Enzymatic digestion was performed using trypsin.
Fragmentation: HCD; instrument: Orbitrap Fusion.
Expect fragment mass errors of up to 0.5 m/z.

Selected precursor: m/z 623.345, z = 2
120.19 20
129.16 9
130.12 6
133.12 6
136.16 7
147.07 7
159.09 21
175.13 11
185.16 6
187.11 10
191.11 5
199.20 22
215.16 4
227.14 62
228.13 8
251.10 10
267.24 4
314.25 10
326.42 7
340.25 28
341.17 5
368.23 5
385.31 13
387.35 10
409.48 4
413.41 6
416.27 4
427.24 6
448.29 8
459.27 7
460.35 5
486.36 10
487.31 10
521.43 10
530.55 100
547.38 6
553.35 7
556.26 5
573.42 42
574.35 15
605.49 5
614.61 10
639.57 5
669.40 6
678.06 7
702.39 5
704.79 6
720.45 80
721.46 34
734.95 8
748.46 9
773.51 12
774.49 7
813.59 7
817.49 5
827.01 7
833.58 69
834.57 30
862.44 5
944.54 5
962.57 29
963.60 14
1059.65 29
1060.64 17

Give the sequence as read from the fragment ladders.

The precursor appears at m/z 623.345 with charge 2+; its neutral mass is 1244.675 Da.

y ladder, read from the C-terminal end, beginning with water plus a proton (19.018):
y1 175.13: +156.11 = R
y3 385.31: +210.18 = maybe L/I + P; order not shown
y4 486.36: +101.05 = T
y5 573.42: +87.06 = S
y6 720.45: +147.03 = F
y7 833.58: +113.13 = L/I
y8 962.57: +128.99 = E
y9 1059.65: +97.08 = P
From the end of the y ladder to the whole peptide (MH+): 186.03 = maybe W, or A + D, or E + G, or S + V; order not shown

So far the sequence reads [186.03]PELFST[210.18]R, with masses in place of the unread parts. Mass does not tell L from I, so L stands for either.

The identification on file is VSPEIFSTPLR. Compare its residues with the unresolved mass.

186.03 = VS (calculated 186.100)
210.18 = PL (calculated 210.137)
Whole peptide: calculated 1244.676 Da, measured 1244.675.

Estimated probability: 99%
Assignments:
ion	m/z
y1	175.13
y3	385.31
y4	486.36
y5	573.42
y6	720.45
y7	833.58
y8	962.57
y9	1059.65
y9++	530.55
b2	187.11
y3-NH3	368.23
y6-H2O	702.39
y8-H2O	944.54
y9-H2O++	521.43
a2	159.09
prec-H2O++	614.61
F immonium	120.19
y5 isotope	574.35
y6 isotope	721.46
y7 isotope	834.57
y8 isotope	963.60
y9 isotope	1060.64